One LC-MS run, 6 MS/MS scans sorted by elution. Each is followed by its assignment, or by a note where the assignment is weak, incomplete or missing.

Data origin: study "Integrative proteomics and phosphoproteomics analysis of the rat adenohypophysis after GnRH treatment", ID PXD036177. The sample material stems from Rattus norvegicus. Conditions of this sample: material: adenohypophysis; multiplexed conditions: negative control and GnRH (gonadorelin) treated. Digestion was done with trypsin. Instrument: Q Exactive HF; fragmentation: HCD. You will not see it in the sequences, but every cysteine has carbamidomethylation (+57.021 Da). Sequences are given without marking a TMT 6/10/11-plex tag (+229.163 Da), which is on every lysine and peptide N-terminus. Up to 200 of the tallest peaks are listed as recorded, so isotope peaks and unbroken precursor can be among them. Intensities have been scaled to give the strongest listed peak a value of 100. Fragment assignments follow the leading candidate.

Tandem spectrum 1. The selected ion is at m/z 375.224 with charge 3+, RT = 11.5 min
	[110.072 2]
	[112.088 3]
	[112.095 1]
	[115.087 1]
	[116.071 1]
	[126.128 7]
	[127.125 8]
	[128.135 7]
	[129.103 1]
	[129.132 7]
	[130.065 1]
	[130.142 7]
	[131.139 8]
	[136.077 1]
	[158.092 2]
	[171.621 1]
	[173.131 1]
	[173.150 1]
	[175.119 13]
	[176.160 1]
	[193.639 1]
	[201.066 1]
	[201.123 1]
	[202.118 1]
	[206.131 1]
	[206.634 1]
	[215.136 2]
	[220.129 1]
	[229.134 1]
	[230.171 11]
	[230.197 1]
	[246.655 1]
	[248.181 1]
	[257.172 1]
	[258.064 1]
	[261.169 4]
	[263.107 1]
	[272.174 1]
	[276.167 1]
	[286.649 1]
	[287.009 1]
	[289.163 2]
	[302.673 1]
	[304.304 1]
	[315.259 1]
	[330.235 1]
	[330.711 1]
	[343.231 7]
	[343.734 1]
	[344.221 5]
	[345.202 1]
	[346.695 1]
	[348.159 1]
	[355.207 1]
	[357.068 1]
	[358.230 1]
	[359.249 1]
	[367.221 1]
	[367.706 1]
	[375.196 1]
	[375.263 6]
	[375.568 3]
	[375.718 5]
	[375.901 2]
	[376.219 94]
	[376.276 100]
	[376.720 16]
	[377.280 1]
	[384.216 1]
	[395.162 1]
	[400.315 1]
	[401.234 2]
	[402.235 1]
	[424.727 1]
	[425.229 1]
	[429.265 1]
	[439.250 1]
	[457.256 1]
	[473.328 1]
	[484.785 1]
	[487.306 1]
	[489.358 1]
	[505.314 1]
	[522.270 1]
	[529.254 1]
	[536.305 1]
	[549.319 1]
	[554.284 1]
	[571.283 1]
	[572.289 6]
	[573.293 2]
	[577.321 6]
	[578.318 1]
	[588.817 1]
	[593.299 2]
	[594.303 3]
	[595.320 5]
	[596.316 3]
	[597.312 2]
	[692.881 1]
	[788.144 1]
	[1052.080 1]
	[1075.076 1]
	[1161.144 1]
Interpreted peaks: none made
Putative peptide: not identified

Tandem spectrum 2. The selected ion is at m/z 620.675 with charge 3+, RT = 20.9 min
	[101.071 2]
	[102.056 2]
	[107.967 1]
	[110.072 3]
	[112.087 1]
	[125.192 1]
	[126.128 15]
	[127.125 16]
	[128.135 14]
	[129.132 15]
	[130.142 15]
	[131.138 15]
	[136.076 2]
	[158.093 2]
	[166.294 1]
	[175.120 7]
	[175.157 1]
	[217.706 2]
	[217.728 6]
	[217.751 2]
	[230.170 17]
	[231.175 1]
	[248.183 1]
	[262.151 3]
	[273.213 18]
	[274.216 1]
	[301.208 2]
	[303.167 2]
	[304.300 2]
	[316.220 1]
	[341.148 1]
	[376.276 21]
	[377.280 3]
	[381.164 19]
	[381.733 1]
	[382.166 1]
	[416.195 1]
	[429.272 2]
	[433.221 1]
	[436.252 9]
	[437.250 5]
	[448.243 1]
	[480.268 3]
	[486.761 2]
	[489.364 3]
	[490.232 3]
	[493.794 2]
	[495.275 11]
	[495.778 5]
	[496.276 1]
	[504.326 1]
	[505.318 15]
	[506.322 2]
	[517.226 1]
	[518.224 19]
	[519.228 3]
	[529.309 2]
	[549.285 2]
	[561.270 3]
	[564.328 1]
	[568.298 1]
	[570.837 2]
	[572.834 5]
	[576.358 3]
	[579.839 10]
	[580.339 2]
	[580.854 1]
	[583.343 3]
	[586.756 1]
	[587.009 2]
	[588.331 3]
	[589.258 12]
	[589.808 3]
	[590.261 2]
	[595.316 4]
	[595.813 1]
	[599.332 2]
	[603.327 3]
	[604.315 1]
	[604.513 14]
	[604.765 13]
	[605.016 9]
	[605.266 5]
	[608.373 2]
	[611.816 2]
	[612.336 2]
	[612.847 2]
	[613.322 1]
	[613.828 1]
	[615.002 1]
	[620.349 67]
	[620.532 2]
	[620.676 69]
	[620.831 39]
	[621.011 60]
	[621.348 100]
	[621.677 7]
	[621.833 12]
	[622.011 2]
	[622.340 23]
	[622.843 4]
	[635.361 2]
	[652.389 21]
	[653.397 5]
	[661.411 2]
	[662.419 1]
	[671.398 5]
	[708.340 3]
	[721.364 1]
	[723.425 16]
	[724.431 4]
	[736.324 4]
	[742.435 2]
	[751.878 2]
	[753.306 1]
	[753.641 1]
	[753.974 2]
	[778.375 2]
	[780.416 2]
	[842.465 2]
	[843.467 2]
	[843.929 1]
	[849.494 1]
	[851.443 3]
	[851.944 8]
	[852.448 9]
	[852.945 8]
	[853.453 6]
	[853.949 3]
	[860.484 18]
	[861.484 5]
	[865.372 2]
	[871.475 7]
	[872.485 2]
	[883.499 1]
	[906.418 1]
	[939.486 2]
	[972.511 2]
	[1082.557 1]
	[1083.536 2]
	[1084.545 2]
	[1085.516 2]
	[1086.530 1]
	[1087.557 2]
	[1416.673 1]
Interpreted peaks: y_1 +K = 376.276, y_2 +E = 505.318, y_3 +A = 576.358, y_6++ +PCR = 495.275, y_8++ +AE = 595.316, y_11++ +QLE = 780.416, b_1 +A = 301.208, b_2 +Q = 429.272, b_4 +LE = 671.398, b_5 +A = 742.435, b_6 +E = 871.475, y_6-NH3 = 972.511, y_6-NH3++ = 486.761, a_1 = 273.213, parent-NH3+++ = 615.002, parent+++ = 620.676, imm Q = 101.071, imm E = 102.056, imm R-NH3 = 112.087, intact tag = 230.170, reporter ion = 126.128, reporter ion = 127.125, reporter ion = 128.135, reporter ion = 129.132, reporter ion = 130.142, reporter ion = 131.138, intact tag isotope = 231.175, a_1 isotope = 274.216, y_1 isotope = 377.280, y_6++ isotope = 495.778, y_6++ 2nd isotope = 496.276, y_2 isotope = 506.322, y_8++ isotope = 595.813, parent+++ isotope = 621.011, parent+++ 2nd isotope = 621.348, parent+++ 3rd isotope = 621.677, b_6 isotope = 872.485
Putative peptide: AQLEAEPCRAEK (90%)
Order not fixed by the main ion series: L3-E4, P7-R9

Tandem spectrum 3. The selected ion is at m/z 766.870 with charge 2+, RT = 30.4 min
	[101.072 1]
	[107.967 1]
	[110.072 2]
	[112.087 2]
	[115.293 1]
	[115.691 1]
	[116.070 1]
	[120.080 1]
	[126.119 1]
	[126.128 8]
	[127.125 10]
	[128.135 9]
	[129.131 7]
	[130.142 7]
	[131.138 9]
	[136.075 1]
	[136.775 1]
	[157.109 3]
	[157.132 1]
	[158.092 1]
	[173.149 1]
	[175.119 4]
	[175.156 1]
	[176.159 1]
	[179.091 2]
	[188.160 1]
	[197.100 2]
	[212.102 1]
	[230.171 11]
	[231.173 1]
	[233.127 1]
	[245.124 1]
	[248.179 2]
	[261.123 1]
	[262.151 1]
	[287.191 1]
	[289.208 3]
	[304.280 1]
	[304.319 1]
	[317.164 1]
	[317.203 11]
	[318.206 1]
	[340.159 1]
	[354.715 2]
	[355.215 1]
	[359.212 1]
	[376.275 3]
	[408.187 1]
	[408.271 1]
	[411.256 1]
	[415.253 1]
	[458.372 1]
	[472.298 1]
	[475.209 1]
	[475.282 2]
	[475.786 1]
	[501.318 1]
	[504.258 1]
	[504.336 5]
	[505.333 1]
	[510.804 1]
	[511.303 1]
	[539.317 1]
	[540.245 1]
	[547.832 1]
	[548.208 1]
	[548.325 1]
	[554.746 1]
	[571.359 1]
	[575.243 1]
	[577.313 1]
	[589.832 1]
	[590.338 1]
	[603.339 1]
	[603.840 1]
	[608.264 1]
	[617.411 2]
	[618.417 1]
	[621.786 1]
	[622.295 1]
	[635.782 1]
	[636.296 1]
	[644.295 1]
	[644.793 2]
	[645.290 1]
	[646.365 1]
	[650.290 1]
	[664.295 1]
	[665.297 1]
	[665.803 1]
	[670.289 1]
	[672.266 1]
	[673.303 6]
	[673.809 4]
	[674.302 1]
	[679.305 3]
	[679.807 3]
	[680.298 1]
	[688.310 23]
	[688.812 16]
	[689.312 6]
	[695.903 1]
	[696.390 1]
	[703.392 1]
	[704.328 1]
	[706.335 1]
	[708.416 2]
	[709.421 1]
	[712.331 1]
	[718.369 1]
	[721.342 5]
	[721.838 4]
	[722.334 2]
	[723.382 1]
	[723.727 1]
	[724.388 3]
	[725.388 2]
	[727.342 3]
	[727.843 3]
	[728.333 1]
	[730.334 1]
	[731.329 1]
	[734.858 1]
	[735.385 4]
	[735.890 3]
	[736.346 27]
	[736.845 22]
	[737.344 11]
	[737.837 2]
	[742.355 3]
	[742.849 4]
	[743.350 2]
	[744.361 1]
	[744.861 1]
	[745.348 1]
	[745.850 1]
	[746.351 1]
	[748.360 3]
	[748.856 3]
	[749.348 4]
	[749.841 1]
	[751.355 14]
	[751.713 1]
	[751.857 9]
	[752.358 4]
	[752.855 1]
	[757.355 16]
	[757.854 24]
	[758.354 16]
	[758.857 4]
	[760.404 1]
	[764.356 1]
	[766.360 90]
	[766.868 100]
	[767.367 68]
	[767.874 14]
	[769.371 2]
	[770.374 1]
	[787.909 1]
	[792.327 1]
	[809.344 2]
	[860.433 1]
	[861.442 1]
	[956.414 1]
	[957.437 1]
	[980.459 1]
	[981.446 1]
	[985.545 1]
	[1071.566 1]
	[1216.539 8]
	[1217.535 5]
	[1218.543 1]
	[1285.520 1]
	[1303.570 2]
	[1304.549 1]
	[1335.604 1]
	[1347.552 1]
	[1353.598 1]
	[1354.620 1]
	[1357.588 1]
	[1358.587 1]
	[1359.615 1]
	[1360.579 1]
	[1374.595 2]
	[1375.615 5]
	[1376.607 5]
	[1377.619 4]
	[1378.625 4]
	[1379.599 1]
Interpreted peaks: none made
Putative peptide: no confident match

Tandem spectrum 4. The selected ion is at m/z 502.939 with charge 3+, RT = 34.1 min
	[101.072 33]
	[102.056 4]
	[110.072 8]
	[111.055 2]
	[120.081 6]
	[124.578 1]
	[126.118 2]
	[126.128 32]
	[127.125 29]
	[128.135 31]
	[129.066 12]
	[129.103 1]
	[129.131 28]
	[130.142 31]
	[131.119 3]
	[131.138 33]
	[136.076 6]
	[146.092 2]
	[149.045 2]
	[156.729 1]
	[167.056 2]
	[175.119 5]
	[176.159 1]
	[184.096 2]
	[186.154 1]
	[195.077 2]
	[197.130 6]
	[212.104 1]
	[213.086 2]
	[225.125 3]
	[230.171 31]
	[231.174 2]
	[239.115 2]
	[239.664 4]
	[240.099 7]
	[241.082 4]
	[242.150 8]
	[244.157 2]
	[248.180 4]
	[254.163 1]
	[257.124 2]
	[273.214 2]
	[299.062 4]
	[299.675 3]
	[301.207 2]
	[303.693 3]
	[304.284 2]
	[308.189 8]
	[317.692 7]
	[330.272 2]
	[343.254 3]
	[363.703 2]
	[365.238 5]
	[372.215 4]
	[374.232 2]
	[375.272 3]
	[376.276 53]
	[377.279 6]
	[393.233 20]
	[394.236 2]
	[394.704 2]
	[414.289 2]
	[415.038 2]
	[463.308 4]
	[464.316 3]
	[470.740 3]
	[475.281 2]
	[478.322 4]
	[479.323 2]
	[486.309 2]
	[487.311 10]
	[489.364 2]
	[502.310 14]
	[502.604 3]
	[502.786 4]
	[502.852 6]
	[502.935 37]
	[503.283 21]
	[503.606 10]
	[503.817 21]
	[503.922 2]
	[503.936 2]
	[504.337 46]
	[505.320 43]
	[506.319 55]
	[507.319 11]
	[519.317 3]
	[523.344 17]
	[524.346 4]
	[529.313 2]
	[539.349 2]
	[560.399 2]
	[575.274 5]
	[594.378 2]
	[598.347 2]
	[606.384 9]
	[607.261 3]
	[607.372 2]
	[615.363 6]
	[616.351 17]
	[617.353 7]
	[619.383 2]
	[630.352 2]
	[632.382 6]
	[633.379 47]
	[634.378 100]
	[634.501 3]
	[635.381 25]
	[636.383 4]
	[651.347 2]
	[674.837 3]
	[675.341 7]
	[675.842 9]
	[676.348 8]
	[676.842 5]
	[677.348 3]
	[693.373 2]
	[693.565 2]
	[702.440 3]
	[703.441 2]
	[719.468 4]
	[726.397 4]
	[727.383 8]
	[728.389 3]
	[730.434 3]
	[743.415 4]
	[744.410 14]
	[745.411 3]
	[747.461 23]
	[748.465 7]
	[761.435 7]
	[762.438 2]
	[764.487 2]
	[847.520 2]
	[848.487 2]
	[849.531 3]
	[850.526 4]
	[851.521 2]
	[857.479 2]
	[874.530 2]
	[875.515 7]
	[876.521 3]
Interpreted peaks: none made
Putative peptide: not identified

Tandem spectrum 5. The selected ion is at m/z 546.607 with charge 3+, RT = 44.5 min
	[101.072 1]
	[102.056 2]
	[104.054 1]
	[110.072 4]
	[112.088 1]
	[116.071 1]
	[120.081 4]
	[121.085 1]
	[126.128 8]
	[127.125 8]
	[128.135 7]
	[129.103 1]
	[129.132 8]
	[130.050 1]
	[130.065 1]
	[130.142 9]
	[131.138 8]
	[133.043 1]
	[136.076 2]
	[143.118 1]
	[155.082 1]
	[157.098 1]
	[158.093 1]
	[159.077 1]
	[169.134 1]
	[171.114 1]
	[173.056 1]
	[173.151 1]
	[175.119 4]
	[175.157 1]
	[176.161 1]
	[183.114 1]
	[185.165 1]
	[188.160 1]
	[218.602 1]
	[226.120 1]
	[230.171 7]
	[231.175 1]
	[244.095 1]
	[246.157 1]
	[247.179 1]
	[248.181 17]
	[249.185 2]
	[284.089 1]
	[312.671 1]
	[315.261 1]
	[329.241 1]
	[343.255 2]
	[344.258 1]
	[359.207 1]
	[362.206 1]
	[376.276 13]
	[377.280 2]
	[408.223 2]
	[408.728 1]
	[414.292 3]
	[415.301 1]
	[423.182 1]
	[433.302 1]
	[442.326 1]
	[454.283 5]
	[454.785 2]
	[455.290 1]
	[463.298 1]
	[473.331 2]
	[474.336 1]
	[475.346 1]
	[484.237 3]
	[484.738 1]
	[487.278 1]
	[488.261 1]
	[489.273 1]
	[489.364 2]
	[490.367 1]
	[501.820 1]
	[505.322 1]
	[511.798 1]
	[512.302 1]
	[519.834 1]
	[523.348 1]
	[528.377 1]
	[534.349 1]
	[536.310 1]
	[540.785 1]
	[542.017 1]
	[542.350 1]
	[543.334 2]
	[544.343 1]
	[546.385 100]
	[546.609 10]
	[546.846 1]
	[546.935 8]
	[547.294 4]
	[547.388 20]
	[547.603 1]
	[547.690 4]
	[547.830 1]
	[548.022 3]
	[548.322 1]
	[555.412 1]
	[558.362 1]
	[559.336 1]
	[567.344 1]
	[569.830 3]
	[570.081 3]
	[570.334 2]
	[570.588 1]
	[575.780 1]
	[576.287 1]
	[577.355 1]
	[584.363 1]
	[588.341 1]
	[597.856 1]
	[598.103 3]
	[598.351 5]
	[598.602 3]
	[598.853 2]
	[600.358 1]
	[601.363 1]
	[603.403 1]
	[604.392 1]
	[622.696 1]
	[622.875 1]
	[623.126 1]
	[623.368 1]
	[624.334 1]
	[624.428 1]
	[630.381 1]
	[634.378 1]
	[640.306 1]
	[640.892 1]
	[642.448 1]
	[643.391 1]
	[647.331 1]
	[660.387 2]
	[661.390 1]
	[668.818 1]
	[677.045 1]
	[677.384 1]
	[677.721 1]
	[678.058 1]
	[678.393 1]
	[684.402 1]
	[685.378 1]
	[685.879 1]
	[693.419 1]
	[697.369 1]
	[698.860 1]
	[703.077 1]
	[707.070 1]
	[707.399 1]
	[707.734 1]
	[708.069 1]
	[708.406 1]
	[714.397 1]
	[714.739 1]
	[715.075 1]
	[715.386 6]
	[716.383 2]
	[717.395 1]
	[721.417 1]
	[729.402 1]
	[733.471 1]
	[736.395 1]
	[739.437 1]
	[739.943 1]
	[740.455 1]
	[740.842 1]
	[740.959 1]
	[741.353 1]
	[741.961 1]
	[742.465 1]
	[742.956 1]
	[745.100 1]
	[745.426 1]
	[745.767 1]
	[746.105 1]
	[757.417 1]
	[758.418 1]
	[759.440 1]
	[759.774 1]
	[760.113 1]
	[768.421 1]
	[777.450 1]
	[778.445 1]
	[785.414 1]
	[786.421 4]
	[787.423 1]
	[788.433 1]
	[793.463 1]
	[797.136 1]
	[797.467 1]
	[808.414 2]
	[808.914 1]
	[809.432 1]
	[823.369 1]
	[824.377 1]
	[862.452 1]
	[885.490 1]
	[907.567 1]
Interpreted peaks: none made
Putative peptide: no reliable match

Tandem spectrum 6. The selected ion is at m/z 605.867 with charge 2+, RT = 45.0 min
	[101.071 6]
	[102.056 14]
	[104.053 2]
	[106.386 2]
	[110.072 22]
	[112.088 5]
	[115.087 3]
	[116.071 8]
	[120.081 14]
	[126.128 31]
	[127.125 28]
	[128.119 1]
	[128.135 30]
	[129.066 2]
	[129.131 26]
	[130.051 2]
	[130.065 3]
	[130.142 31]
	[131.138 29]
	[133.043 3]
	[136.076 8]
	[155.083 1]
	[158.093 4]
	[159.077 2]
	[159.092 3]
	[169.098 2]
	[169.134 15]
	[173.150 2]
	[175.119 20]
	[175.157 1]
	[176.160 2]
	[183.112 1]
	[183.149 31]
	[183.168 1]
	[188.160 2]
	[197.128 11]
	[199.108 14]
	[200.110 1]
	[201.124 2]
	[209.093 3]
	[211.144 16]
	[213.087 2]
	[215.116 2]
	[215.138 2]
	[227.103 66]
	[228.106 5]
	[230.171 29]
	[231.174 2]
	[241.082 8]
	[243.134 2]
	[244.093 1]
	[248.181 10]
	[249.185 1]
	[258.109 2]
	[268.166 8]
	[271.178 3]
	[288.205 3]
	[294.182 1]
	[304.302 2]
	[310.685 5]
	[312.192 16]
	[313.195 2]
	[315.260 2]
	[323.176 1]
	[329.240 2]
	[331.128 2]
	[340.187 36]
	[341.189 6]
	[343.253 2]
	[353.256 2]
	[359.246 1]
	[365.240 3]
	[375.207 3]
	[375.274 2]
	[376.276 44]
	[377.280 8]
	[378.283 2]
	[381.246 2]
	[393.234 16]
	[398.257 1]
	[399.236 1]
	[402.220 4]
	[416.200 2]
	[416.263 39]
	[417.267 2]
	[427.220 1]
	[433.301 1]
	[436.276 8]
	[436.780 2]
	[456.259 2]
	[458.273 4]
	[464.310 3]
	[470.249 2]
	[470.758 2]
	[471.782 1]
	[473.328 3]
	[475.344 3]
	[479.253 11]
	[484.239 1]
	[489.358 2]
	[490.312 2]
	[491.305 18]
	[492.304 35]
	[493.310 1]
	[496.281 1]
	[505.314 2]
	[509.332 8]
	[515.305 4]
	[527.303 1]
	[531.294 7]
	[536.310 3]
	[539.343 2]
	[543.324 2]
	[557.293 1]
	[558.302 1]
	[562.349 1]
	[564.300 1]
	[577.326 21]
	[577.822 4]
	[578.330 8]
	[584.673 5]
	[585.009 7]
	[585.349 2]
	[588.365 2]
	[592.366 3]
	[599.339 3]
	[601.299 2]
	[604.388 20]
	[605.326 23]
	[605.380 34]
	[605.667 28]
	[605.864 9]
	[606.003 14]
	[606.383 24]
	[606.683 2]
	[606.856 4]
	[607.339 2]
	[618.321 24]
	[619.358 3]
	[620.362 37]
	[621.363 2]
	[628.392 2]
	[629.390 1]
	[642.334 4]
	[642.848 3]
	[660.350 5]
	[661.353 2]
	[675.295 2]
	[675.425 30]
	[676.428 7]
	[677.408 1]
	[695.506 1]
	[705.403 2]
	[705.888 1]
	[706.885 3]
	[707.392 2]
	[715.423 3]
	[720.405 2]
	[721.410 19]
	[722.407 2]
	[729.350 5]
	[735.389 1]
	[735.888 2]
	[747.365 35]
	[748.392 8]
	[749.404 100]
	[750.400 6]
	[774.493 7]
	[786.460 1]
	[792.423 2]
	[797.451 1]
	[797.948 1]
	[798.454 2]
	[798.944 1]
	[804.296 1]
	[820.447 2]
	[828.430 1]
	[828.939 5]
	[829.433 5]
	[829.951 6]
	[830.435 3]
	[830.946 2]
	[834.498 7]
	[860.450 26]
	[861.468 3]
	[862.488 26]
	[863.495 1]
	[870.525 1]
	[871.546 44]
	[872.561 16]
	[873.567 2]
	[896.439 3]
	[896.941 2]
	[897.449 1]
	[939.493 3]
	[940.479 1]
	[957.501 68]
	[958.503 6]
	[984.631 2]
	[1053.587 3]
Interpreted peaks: none made
Putative peptide: no peptide assigned